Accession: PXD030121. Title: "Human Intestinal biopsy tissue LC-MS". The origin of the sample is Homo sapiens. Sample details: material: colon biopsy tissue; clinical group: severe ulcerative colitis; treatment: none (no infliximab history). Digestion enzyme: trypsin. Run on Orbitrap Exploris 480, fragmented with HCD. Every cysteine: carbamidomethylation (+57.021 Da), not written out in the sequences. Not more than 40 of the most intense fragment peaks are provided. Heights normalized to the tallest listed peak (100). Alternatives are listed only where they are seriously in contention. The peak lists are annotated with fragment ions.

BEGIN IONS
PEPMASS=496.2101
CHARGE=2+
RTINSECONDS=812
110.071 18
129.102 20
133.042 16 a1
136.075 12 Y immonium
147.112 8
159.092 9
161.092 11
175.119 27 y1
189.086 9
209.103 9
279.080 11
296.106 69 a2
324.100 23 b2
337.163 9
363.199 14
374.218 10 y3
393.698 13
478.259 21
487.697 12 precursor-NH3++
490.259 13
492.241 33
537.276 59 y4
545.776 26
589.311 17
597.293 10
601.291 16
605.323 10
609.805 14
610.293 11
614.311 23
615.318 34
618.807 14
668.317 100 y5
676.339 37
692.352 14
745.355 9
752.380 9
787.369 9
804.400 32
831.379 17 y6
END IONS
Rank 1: CYMYQAR
Confidence: 99%
Modifications: only the fixed ones | Molecular formula: C42H62N12O12S2 | Calculated mass: 990.4052 Da | Precursor error: +0.5 ppm | Share of listed intensity explained: 42% | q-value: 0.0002 | Source protein: Dysferlin (DYSF, O75923) | Species: Homo sapiens | Measured neutral mass: 990.406 Da | Order taken from the database: Q5-A6
Likely interfering peptide: KLDQEMEQLNHHTTTR (4+), giving y4 478.259, b5 614.311, y5 615.318, b6 745.355, y6 752.380